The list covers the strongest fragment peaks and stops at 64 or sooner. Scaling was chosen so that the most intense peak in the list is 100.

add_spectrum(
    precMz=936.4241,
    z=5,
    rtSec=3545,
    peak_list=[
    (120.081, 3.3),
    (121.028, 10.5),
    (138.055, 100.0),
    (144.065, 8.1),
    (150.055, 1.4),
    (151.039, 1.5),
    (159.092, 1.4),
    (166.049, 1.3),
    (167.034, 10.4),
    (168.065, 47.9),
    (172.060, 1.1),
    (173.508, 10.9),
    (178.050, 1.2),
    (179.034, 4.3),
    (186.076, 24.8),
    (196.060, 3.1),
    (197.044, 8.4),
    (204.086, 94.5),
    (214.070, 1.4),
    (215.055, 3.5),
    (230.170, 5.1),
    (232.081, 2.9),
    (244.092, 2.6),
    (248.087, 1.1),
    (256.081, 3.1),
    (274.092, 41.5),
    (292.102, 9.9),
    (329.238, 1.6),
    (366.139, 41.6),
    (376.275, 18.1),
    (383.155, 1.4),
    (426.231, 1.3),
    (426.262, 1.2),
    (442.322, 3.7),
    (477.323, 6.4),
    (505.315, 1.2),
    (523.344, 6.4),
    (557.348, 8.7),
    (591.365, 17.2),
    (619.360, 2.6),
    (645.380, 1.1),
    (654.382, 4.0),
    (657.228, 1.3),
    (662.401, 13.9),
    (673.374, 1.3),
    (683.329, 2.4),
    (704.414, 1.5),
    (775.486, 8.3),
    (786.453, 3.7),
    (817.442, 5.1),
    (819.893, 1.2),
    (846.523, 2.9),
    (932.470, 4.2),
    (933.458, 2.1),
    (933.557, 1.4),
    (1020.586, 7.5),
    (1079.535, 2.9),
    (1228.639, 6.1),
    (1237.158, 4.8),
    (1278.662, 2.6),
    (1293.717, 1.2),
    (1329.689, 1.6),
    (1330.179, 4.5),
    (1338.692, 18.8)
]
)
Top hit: [TMT6plex]-VIDFN[Glycan:HexNAc4Hex5NeuAc2]C[Carbamidomethyl]TTSSVSSALANTK[TMT6plex] (confidence 90%)
Precursor error: +3.9 ppm
Cleavages seen: 14 of 18
Source protein: Histidine-rich glycoprotein (HRG, P04196)
Location: 121-139
Observed mass: 4677.084 Da
Residues whose order the peaks leave open: N5-T7, S9-V11
Fragment matches:
120.081  Imm-F
138.055  HexNAc fragment oxonium
144.065  HexNAc fragment oxonium
168.065  HexNAc-2H2O oxonium
186.076  HexNAc-H2O oxonium
204.086  HexNAc oxonium
230.170  whole tag
274.092  NeuAc-H2O oxonium
292.102  NeuAc oxonium
329.238  b1
366.139  HexHexNAc oxonium
376.275  y1
442.322  b2
477.323  y2
557.348  b3
591.365  y3
645.380  y4-NH3
657.228  HexHexNAcNeuAc oxonium
662.401  y4
704.414  b4
775.486  y5
846.523  y6
933.557  y7
1020.586  y8
1079.535  b7
1237.158  Y0^2
1293.717  y11
1338.692  Y1^2

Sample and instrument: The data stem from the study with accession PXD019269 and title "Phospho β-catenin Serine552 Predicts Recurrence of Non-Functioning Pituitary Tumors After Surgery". The analysed material came from Homo sapiens. SDS lysis of frozen tumour tissue, pooling per subgroup, trypsin digestion, TMT 4-plex labelling, basic pH RP fractionation into 12 fractions, TiO2 phosphopeptide enrichment; nanoLC-MS/MS on Orbitrap Fusion/Velos, HCD, data-dependent. Proteins were proteolysed with trypsin. Fragmentation was carried out by HCD.